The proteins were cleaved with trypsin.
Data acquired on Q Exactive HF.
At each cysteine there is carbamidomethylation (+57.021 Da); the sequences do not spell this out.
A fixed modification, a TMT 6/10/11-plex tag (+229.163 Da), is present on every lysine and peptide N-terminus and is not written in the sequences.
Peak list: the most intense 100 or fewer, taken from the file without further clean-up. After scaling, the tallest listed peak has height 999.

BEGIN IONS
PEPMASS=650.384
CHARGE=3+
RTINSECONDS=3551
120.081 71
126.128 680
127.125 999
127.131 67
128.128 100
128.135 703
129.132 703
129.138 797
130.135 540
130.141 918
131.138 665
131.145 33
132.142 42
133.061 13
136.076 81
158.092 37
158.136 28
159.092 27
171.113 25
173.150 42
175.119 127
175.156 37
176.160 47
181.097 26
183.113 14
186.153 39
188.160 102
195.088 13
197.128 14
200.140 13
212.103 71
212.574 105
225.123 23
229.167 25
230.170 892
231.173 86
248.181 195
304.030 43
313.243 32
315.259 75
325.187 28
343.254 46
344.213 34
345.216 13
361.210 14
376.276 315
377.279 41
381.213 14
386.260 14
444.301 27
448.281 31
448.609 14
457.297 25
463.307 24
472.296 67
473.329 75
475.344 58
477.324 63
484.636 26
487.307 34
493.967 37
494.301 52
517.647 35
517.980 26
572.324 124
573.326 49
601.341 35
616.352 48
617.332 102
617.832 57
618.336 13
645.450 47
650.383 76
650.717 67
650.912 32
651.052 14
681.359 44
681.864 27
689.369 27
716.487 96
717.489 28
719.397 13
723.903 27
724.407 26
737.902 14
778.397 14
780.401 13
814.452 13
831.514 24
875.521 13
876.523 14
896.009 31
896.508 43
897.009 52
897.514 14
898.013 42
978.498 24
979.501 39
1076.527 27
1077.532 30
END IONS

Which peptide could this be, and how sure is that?
#1 LEECKDAGLVK | near certain, 99%

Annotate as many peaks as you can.
127.125,reporter
130.141,reporter
230.170,intact tag
129.138,reporter
128.135,reporter
129.132,reporter
126.128,reporter
131.138,reporter
130.135,reporter
376.276,y1
617.332,b6++
128.128,reporter
716.487,y5
231.173,intact tag isotope
650.383,prec+++
315.259,a1
127.131,reporter
650.717,prec+++ isotope
472.296,b2
475.344,y2
617.832,b6++ isotope
645.450,y4
343.254,b1
681.359,b8++
132.142,reporter isotope
377.279,y1 isotope
601.341,b3
131.145,reporter
717.489,y5 isotope
444.301,a2
681.864,b8++ isotope
831.514,y6
737.902,b9++
651.052,prec+++ 2nd isotope
618.336,b6++ 2nd isotope
Likely co-fragmented peptide: NLDIERPTYTNLNR, charge 3, m/z 650.02; its peaks: y1 175.119, b2 457.297, b3 572.324, y6 780.401, b5 814.452, y8 978.498